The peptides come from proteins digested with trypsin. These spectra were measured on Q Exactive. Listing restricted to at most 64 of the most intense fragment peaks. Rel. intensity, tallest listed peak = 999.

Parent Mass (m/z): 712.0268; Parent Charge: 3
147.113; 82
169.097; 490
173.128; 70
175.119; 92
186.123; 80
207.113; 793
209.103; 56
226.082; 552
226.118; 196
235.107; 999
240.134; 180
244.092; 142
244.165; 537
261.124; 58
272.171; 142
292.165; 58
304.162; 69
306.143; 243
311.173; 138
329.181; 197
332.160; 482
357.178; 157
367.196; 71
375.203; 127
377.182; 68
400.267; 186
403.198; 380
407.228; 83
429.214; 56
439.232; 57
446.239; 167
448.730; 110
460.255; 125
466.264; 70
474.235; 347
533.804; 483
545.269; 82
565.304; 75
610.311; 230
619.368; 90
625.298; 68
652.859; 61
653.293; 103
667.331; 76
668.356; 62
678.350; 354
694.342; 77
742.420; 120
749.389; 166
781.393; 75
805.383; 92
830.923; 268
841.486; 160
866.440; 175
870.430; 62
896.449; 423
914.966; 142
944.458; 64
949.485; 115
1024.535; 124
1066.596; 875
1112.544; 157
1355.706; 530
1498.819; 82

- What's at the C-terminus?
  Lysine [K].

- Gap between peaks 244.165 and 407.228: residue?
  The match is tyrosine (Y): gap 163.063, residue mass 163.063.

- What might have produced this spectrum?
  YAAPAYAAPAYKPAYSAYPK (0.99)

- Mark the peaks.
  y1 (147.113) | int(AP) (169.097) | a2 (207.113) | b2 (235.107) | int(AAP) (240.134) | y2 (244.165) | int(YP) (261.124) | int(YK) (292.165) | b3 (306.143) | int(AAPA) (311.173) | int(PAY) (332.160) | a4 (375.203) | int(AYAA) (377.182) | b4 (403.198) | y3 (407.228) | a5 (446.239) | y8^2+ (448.730) | y4-H2O (460.255) | b5 (474.235) | y5 (565.304) | y17^3+ (610.311) | int(PAYSAY) (653.293) | y12^2+ (678.350) | y14^2+ (749.389) | y7-H2O (781.393) | y15^2+ (830.923) | y16^2+ (866.440) | y8 (896.449) | y17^2+ (914.966) | y9 (1024.535) | y12 (1355.706)